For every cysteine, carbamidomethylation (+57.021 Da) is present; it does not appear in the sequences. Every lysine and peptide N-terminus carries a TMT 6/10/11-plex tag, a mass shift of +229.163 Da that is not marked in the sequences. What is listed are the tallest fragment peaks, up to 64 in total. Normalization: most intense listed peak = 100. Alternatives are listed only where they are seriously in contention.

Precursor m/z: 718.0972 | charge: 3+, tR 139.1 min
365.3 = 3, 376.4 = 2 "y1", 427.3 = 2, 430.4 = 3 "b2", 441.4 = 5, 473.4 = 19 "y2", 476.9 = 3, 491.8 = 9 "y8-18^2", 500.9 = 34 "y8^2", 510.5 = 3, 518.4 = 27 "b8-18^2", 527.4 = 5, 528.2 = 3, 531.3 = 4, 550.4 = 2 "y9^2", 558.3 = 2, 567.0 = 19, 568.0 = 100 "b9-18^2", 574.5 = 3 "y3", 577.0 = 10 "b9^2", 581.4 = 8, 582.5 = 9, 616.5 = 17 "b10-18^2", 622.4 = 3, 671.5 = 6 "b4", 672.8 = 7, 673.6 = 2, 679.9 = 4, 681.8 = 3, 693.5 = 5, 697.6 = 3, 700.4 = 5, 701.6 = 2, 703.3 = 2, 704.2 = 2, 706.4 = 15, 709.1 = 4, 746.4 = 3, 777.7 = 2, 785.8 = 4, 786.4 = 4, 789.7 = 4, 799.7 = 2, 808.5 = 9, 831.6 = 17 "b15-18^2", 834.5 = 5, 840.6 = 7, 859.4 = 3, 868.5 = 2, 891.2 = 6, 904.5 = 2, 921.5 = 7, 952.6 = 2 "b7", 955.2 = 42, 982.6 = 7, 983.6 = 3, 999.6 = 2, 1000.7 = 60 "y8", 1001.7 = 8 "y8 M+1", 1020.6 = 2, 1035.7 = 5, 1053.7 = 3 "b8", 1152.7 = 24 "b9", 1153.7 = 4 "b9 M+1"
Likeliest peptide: ISLQPIATVPNGGTTPK
Certainty: 0.99
Formula: C91[13C]8H168N22[15N]2O28 | Monoisotopic mass: 2151.2669 Da | Mass error: +1.3 ppm | Explained intensity: 59% | Bonds covered: 8 of 16 | Protein match: E3 ubiquitin-protein ligase MSL2 (MSL2, Q9HCI7) | Position in protein: 380-396 | Taxon: Homo sapiens | Observed mass: 2151.270 Da | Stretches of unproven order: I1-S2, L3-Q4, P5-A7, P10-T14

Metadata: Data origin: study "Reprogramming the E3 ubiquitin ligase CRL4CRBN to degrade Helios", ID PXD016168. Sample source (organism): Homo sapiens. Sample details: run type: fraction series; strain: Jurkat; material: cells; health: T-cell acute lymphoblastic leukemia cell line; time: 4 hours; tmt channels: vehicle (DMSO) x3, ALV1 1 µM, ALV2 1 µM; fraction: 17. Proteins were subjected to digestion with trypsin. Instrument: Orbitrap Fusion Lumos (fragmentation by CID). Fragments were measured at unit resolution, so match them within 0.5 m/z.